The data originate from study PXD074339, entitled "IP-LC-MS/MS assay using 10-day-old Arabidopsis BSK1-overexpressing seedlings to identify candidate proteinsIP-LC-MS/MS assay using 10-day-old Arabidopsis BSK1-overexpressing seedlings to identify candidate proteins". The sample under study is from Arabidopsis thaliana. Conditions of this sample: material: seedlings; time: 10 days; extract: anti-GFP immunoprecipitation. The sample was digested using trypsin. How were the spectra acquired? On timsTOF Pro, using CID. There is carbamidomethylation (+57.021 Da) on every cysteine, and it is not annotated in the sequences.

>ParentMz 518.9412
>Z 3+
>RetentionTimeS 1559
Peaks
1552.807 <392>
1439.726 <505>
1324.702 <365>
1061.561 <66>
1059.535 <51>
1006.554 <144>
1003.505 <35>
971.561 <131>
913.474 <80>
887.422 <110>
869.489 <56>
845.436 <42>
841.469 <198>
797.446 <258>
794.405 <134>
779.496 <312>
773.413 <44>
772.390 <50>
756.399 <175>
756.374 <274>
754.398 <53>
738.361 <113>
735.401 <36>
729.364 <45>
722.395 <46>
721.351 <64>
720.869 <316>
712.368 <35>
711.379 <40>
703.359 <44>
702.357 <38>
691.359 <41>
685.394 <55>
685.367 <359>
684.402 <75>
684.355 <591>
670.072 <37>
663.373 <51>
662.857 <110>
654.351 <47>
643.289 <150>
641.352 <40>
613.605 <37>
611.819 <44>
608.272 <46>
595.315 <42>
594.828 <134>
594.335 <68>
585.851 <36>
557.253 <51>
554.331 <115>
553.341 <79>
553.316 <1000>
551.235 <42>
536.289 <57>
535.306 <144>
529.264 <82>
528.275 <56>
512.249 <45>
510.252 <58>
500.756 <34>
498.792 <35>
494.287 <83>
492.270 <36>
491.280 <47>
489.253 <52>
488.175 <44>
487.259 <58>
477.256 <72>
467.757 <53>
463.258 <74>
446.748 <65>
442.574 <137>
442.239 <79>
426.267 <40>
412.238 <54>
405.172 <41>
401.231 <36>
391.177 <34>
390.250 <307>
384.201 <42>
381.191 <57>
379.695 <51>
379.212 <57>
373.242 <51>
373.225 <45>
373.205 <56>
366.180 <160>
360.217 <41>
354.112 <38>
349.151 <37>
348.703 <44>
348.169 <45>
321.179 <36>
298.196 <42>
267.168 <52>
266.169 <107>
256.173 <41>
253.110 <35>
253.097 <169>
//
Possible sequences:
  MVSRQEGTLYSRK [0.90]
Elemental formula: C65H111N21O21S | Monoisotopic mass: 1553.7984 Da | Precursor mass error: +2.2 ppm | Matched intensity: 23% | Cleavages seen: 5 of 12 | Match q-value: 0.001 | Residues whose order the peaks leave open: M1-V2, S3-Q5, G7-L9, S11-K13
Fragment annotation:
mz,ion
390.250,y3 +SRK
553.316,y4 +Y
477.256,y8^2
1324.702,y11 +SRQ
662.857,y11^2
442.239,y11^3
366.180,b6^2
373.225,y3-17
535.306,y4-18
536.289,y4-17
654.351,y11-17^2